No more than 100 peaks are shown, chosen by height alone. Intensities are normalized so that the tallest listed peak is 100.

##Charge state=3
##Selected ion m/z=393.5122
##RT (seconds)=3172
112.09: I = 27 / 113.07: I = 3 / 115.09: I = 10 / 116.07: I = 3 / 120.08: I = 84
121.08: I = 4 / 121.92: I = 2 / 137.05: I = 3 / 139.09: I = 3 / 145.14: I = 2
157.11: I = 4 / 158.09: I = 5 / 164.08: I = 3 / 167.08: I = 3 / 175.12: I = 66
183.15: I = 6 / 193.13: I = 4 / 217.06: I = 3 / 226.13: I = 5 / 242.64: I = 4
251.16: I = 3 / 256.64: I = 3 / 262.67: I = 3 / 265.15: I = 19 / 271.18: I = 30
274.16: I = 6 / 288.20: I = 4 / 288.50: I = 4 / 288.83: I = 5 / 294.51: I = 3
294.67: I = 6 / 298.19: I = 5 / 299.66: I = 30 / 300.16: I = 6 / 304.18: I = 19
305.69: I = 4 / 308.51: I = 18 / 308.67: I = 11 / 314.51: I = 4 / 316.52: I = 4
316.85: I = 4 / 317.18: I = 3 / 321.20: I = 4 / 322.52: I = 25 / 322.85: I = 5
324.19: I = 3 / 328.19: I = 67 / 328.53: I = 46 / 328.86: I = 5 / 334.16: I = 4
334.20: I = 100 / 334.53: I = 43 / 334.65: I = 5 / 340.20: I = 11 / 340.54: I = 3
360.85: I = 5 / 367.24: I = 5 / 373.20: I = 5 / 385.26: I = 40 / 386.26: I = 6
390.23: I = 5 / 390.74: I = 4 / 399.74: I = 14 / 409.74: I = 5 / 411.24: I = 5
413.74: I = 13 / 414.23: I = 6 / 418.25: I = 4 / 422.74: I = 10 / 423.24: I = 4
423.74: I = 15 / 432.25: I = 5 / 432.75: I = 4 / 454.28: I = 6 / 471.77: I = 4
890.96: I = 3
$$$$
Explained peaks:
  175.12 y1
  288.20 y2
  385.26 y3
  193.13 y3(2+)
  304.18 b2
  157.11 y1-H2O
  158.09 y1-NH3
  367.24 y3-H2O
  454.28 y4-H3PO4
  305.69 y5-H3PO4(2+)
  373.20 b3-H3PO4
  265.15 b4-H3PO4(2+)
  360.85 parent-H3PO4(3+)
  112.09 imm(R-NH3)
  120.08 imm(F)
  121.08 imm(F) iso1
  386.26 y3 iso1
Rank 1: RFS[Phospho]RS[Phospho]PIR [very high]
Modifications: phosphorylation on S3 and phosphorylation on S5; Theoretical neutral mass: 1177.5159 Da; Error: -0.9 ppm; Explained intensity: 33%; Backbone bonds with an ion: 4 of 7; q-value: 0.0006; Taxon: Homo sapiens; Measured neutral mass: 1177.515 Da; Stretches of unproven order: R1-F2, S3-S5

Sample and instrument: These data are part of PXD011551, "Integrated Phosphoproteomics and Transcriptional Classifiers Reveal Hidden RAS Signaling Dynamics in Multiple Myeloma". The sample under study is from Homo sapiens. Sample conditions: health: multiple myeloma; strain: MM.1S; extract: phosphopeptide enrichment (Fe3+-IMAC). Proteins were subjected to digestion with trypsin. Precursors were fragmented using HCD; instrument: Q Exactive Plus.